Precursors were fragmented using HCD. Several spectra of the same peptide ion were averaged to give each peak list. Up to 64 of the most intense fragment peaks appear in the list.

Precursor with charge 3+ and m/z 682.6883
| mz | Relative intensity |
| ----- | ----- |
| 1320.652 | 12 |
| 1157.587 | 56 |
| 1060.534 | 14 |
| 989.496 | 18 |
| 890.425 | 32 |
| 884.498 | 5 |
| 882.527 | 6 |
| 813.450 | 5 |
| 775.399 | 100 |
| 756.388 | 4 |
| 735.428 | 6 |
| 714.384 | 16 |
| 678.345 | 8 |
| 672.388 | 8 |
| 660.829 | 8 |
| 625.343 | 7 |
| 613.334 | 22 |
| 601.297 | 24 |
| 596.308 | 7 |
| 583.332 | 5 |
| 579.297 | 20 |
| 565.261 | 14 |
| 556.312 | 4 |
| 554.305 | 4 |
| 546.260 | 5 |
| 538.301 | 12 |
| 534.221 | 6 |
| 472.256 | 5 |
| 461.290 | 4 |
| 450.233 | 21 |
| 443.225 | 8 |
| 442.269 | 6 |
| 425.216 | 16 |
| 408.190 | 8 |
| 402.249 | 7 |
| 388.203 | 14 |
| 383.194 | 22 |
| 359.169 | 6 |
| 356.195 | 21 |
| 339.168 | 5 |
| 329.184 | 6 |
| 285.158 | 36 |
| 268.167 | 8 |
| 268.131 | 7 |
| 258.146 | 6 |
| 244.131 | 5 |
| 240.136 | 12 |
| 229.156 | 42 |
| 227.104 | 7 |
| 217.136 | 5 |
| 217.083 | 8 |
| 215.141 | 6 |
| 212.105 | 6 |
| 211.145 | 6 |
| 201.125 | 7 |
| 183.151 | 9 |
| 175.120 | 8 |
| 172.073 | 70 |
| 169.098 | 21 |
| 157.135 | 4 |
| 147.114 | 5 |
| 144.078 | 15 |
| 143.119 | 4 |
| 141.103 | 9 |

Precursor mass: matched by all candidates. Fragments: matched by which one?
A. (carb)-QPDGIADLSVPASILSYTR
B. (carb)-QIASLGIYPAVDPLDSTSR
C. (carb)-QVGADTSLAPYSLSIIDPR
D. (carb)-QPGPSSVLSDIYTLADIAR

B, sequence (carb)-QIASLGIYPAVDPLDSTSR. b and y ions that find a matching peak: 2 for A, 19 for B, 2 for C and 2 for D.

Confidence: firm
Annotated peaks: 175.12 y1, 450.23 y4, 565.26 y5, 678.35 y6, 775.40 y7, 388.20 y7++, 890.43 y8, 989.50 y9, 1060.53 y10, 1157.59 y11, 579.30 y11++, 1320.65 y12, 660.83 y12++, 172.07 b1, 285.16 b2, 356.20 b3, 443.23 b4, 556.31 b5, 613.33 b6, 268.13 b2-NH3, 339.17 b3-NH3, 425.22 b4-H2O, 538.30 b5-H2O, 596.31 b6-NH3, 144.08 a1, 141.10 int. PA-CO, 169.10 int. PA, 183.15 int. PL-CO, 201.13 int. SL, 211.15 int. PL, 240.14 int. SLG-H2O, 258.15 int. SLG, 268.17 int. PAV, 329.18 int. ASLG, 383.19 int. PAVD